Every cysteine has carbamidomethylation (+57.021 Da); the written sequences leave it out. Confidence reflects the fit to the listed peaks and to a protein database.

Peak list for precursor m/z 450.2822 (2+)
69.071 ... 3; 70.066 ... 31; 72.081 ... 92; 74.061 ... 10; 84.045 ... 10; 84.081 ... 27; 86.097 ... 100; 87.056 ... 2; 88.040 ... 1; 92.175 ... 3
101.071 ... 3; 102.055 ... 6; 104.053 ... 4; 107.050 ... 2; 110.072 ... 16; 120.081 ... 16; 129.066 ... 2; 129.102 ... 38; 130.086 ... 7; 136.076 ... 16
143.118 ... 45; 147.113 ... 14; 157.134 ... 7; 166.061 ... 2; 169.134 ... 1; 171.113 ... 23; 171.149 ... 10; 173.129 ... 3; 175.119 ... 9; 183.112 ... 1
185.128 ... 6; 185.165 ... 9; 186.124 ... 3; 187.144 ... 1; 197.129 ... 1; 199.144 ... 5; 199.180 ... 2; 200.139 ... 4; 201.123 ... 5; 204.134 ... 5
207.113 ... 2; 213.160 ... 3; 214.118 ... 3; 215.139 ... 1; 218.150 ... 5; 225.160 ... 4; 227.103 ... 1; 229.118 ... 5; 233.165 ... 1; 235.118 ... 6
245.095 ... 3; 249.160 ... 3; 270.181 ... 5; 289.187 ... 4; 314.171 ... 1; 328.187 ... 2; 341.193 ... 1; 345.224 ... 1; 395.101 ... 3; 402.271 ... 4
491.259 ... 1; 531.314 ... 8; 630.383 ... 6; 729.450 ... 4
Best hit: GLVVELAAK - near certain, 99%
Chemical formula: C41H74N10O12
Backbone bonds with an ion: 7 of 8
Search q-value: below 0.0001
Protein match: Glycine--tRNA ligase beta subunit (glyS, B6EGT3)
Precursor neutral mass: 898.550 Da
Peak labels: Imm-V (72.081) | Imm-E-H2O (84.045) | Imm-K-NH3 (84.081) | Imm-L/I (86.097) | Imm-E (102.055) | y1-H2O+ (129.102) | y1-NH3+ (130.086) | a2+ (143.118) | y1+ (147.113) | LA-CO internal (157.134) | b2+ (171.113) | VV-CO internal (171.149) | LA internal (185.128) | LV-CO internal (185.165) | VV internal (199.144) | y2-H2O+ (200.139) | y2-NH3+ (201.123) | LV internal (213.160) | y2+ (218.150) | VE internal (229.118) | b3+ (270.181) | y3+ (289.187) | ELA internal (314.171) | VVE internal (328.187) | y4+ (402.271) | y5+ (531.314) | y6+ (630.383) | y7+ (729.450)

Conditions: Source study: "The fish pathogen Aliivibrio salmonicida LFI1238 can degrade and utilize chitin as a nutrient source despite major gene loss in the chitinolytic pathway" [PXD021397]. Source organism: Aliivibrio salmonicida LFI1238. Sample details: strain: LFI1238; medium: minimal medium with 1% beta-chitin as sole carbon source; time: mid-exponential phase. The digestion used trypsin. MS2 spectra: HCD, acquired on Q Exactive.